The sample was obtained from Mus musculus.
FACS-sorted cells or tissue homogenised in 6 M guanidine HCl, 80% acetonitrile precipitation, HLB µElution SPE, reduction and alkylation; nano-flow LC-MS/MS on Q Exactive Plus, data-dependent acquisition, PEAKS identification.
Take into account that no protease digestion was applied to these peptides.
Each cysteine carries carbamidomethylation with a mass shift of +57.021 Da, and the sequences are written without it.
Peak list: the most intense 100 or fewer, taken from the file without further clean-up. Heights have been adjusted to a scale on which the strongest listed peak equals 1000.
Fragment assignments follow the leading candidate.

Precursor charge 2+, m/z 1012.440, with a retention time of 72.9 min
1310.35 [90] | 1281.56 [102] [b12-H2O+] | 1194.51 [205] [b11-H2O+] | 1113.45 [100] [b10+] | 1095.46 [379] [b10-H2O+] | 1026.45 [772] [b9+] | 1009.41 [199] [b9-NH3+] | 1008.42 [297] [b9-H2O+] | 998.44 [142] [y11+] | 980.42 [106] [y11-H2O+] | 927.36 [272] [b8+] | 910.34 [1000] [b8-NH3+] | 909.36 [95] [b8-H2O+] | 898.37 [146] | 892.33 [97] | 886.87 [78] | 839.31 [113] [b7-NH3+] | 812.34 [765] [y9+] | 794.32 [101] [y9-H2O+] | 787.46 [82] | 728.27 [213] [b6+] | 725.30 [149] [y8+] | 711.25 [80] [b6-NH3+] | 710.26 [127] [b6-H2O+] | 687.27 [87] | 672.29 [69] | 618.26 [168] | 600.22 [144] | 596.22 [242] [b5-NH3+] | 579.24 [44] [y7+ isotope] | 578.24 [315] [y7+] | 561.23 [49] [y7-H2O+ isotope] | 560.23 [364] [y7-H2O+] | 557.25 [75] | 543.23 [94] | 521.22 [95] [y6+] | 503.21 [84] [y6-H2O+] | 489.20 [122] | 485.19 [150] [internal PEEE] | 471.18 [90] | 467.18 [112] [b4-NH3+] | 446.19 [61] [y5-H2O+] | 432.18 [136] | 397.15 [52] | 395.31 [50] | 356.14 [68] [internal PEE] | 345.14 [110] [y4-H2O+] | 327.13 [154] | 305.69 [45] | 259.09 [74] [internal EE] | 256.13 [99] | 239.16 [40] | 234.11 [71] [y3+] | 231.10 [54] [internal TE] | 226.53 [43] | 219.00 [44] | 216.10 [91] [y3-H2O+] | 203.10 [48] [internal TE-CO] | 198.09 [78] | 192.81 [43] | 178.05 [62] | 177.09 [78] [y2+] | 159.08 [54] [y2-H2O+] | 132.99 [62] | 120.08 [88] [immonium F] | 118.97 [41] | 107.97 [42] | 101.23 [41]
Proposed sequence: QPEEEDQAVSVSFGGTEGSA
Estimated confidence: 0.99
Mods: none
Elemental formula: C83H126N22O37
Matched intensity: 76%
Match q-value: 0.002
Measured neutral mass: 2022.865 Da
Order not shown by the fragments: Q1-D6, Q7-A8, G15-E17, S19-A20